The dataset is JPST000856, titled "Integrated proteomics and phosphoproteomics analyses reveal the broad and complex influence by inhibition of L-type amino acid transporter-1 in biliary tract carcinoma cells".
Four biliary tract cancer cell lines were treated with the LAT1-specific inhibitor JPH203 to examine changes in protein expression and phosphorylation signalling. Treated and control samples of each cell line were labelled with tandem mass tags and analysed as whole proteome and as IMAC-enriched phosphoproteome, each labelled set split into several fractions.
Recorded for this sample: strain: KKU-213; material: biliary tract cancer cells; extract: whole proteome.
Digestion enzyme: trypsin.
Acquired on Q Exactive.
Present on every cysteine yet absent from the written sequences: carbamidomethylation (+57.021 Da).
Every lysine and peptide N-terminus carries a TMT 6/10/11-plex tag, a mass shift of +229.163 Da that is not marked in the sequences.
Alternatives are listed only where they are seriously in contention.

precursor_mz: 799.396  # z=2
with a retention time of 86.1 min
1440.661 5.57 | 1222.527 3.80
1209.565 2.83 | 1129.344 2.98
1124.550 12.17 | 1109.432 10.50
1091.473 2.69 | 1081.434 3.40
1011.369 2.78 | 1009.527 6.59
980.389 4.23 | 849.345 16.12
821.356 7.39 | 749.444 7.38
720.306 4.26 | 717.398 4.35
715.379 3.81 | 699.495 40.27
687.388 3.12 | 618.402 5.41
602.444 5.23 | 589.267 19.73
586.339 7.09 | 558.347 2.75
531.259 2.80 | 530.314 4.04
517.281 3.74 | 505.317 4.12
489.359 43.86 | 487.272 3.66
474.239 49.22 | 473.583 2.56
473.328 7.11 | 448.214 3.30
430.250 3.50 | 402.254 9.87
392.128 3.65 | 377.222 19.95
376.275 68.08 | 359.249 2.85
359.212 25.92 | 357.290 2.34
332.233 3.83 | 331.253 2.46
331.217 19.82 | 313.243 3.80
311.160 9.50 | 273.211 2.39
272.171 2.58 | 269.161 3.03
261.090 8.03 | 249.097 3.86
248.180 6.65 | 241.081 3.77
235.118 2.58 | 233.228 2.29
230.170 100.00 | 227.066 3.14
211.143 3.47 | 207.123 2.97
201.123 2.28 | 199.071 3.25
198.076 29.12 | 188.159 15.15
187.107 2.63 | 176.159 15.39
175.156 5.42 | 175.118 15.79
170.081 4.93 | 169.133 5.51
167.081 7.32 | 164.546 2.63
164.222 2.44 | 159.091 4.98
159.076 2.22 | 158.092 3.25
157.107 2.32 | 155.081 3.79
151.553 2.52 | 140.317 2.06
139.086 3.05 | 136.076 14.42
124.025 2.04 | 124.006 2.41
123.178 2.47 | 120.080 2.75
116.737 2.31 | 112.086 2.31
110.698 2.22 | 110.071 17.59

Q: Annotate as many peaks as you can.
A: {"cleaved tag": 230.170, "a1": 331.217, "b1": 359.212, "y1-NH3": 359.249, "y1": 376.275, "int(MEM)": 392.128, "b2": 474.239, "y2": 489.359, "b3": 589.267, "y3": 618.402, "b4": 720.306, "y4": 749.444, "a5": 821.356, "b5": 849.345, "b6": 980.389, "y6": 1009.527, "a7": 1081.434, "b7": 1109.432, "y7": 1124.550}

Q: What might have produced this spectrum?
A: EN(deam)DMEMEIK
ID confidence: 0.99

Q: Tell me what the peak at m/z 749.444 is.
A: That peak, m/z 749.444, is y4: the last 4 residues (MEIK), charge 1+.